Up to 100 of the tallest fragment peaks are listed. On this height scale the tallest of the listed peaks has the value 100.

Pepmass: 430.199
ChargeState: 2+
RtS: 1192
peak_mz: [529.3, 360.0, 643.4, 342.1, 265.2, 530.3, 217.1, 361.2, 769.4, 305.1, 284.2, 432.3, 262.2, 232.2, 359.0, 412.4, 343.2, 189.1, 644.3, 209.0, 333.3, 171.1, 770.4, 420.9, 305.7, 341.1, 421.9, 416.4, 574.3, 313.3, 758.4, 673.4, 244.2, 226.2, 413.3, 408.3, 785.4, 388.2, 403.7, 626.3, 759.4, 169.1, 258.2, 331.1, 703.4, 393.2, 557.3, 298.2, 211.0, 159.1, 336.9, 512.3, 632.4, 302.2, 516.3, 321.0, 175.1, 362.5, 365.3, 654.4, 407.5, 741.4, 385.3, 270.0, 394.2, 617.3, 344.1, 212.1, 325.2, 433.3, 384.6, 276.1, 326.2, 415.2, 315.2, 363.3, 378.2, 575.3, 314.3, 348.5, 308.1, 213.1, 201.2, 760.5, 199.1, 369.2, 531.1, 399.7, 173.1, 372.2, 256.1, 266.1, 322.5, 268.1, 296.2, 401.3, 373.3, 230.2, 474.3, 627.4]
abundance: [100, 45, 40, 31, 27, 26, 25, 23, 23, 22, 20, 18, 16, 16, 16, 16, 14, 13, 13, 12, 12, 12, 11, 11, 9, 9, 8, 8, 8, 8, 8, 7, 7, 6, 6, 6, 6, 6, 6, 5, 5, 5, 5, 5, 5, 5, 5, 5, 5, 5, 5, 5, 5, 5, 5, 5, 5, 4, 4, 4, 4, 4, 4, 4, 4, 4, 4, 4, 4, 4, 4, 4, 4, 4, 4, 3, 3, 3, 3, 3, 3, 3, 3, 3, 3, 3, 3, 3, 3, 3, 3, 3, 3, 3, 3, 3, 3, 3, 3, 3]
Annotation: y1 (175.1), y2 (232.2), y3 (361.2), y4 (432.3), y5 (529.3), y5 2+ (265.2), y6 (643.4), y7 (758.4), b2 (217.1), b3 (331.1), y5-NH3 (512.3), y7-NH3 (741.4), b2-H2O (199.1), a2 (189.1), y4 13C (433.3), y5 13C (530.3), y6 13C (644.3)
Sequence: TDNPAEGR
Confidence: very strong, 99%
Could also be: none
Modified residues: none | Theoretical neutral mass: 858.3832 Da | Intensity explained: 37% | Observed mass: 858.383 Da | Residues the ladder does not order: none

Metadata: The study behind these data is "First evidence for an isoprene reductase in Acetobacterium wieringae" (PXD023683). Experimental condition: organism: enrichment culture (Acetobacterium wieringae and Comamonas sp.); material: cells; medium: H2/bicarbonate minimal medium; treatment: isoprene; time: 10 days. Enzyme used for proteolysis: trypsin. MS instrument: Orbitrap Fusion Lumos | fragmentation: HCD. The fragment scans are low resolution (about ±0.5 m/z).